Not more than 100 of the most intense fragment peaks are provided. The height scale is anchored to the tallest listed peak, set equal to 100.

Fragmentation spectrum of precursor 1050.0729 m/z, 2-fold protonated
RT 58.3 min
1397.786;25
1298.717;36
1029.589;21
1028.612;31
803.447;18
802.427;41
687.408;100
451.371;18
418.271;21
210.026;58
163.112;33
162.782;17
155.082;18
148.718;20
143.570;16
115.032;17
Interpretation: LYDGPGVVGNVLIDPTATIGK
Estimated confidence: good, 90%
PTMs: none; Molecular formula: C95H155N23O30; Monoisotopic mass: 2098.1310 Da; Backbone bonds with an ion: 6 of 20; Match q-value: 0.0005
Annotated peaks: 687.41: y7, 802.43: y8, 1298.72: y13, 1028.61: y10, 1397.79: y14, 418.27: y4, 155.08: int GP

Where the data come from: The digesting enzyme was trypsin. Data were collected with HCD fragmentation on Q Exactive.